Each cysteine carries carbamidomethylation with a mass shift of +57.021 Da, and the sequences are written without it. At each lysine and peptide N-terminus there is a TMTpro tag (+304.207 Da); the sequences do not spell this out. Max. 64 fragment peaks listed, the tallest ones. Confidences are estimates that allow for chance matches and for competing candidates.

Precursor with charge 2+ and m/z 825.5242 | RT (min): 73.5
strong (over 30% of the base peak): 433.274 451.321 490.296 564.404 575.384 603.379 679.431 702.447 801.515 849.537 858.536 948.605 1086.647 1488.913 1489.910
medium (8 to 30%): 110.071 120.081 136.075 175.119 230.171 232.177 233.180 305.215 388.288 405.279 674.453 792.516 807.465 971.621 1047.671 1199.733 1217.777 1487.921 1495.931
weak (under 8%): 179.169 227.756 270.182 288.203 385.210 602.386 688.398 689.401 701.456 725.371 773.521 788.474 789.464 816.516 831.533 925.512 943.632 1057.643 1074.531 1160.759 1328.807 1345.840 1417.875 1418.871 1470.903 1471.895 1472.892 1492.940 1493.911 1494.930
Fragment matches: y1 (451.32), y2 (564.40), y3 (679.43), y4 (792.52), y5 (849.54), y6 (948.61), y7 (1047.67), y8 (1160.76), y9 (1217.78), b1 (433.27), b2 (490.30), b3 (603.38), b4 (702.45), b5 (801.52), b6 (858.54), b7 (971.62), b8 (1086.65), b9 (1199.73), y5-H2O (831.53), a1 (405.28), a3 (575.38), a4 (674.45), a5 (773.52), a7 (943.63), p-H2O^2+ (816.52), GLV internal (270.18), VGID internal (385.21), whole tag (305.22)
Best match: QGLVVGIDLK - 0.99
Modified residues: only the fixed ones | Formula: C63[13C]14H134N14[15N]4O20 | From protein: Ferroptosis suppressor protein 1 (AIFM2, Q9BRQ8) | Species: Homo sapiens | Observed mass: 1649.034 Da | Residues the ladder does not order: none

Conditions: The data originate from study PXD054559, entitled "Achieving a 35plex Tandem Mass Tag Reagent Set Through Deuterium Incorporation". In terms of species, the sample is from Homo sapiens. Experimental condition: material: cells. Proteolytic enzyme: trypsin. The data were collected using HCD fragmentation.